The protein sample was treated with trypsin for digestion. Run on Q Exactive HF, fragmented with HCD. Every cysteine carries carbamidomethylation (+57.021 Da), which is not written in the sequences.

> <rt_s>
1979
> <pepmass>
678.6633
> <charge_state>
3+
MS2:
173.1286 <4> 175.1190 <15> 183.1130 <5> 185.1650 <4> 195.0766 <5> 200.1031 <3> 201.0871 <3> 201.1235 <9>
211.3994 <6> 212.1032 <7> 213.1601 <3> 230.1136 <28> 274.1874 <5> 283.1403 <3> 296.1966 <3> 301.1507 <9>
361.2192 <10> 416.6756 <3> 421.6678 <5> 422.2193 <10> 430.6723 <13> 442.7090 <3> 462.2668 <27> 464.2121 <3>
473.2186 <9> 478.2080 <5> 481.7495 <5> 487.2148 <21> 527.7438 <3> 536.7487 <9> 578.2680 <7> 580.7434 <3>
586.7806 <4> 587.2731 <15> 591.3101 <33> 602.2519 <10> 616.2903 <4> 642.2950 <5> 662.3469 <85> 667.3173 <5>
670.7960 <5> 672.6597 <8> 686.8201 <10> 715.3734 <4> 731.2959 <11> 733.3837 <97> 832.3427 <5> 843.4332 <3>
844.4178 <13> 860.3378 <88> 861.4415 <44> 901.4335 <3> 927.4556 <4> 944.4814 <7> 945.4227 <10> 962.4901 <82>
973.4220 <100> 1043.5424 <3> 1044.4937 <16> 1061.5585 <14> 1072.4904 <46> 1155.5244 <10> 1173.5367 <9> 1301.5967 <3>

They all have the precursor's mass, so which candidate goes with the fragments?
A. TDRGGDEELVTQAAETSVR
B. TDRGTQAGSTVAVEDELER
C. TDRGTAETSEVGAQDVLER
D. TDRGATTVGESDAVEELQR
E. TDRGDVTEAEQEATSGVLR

(A)
Matched fragment ions of the b and y series: 23 for A, 1 for B, 1 for C, 1 for D and 3 for E.

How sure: almost certain, 99%
Explained peaks: y1 = 175.1190, y2 = 274.1874, y3 = 361.2192, y4 = 462.2668, y5 = 591.3101, y6 = 662.3469, y7 = 733.3837, y8 = 861.4415, y9 = 962.4901, y9^2 = 481.7495, y10 = 1061.5585, b6 = 602.2519, b7 = 731.2959, b8 = 860.3378, b8^2 = 430.6723, b9 = 973.4220, b9^2 = 487.2148, b10 = 1072.4904, b10^2 = 536.7487, b11 = 1173.5367, b11^2 = 587.2731, b12 = 1301.5967, b13^2 = 686.8201, y7-H2O = 715.3734, y8-H2O = 843.4332, y8-NH3 = 844.4178, y8-H2O^2 = 422.2193, y9-H2O = 944.4814, y10-H2O = 1043.5424, b8-H2O^2 = 421.6678, b9-H2O^2 = 478.2080, b10-H2O^2 = 527.7438, b11-H2O = 1155.5244, b11-H2O^2 = 578.2680, b12-H2O^2 = 642.2950, a8 = 832.3427, a9 = 945.4227, a10 = 1044.4937, precursor-H2O^3 = 672.6597, int VT-CO = 173.1286, int VT-H2O = 183.1130, int LV-CO = 185.1650, int QA = 200.1031, int AE = 201.0871, int VT = 201.1235, int TQ-H2O = 212.1032, int LV = 213.1601, int TQ = 230.1136, int TQA-H2O = 283.1403, int TQA = 301.1507